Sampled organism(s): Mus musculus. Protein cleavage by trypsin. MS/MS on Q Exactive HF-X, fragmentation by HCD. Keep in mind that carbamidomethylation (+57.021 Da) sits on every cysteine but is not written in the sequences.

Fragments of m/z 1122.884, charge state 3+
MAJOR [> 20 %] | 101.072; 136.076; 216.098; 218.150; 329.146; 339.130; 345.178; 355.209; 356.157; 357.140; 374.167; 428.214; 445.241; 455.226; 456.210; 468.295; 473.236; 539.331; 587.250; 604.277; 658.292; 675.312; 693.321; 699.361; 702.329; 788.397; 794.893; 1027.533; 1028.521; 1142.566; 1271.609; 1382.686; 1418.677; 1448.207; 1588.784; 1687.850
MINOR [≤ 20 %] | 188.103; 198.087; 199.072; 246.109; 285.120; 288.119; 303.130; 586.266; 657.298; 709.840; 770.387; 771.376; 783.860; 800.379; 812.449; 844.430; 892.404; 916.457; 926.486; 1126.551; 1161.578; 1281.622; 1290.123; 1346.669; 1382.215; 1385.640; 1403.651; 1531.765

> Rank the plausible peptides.
QSSAVMALQEASEAYLVGLFEDTNLCAIHAK
Probability correct: 99%
Other candidates: none

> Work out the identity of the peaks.
218.15: y2 +AK | 355.21: y3 +H | 468.30: y4 +I | 539.33: y5 +A | 699.36: y6 +C | 812.45: y7 +L | 926.49: y8 +N | 1027.53: y9 +T | 1142.57: y10 +D | 1271.61: y11 +E | 1418.68: y12 +F | 709.84: y12 2+ | 1531.77: y13 +L | 1588.78: y14 +G | 794.89: y14 2+ | 1687.85: y15 +V | 844.43: y15 2+ | 1161.58: y21 2+ | 1290.12: y23 2+ +QE | 1346.67: y24 2+ +L | 216.10: b2 +QS | 303.13: b3 +S | 374.17: b4 +A | 473.24: b5 +V | 604.28: b6 +M | 675.31: b7 +A | 788.40: b8 +L | 916.46: b9 +Q | 1403.65: b14 | 1281.62: y23-NH3 2+ | 198.09: b2-H2O | 199.07: b2-NH3 | 285.12: b3-H2O | 356.16: b4-H2O | 357.14: b4-NH3 | 455.23: b5-H2O | 456.21: b5-NH3 | 586.27: b6-H2O | 587.25: b6-NH3 | 657.30: b7-H2O | 658.29: b7-NH3 | 770.39: b8-H2O | 771.38: b8-NH3 | 1385.64: b14-H2O | 101.07: a1 | 188.10: a2 | 445.24: a5 | 246.11: int(SSA) | 288.12: int(EAS) | 329.15: int(QEA) | 345.18: int(SSAV) | 136.08: Imm-Y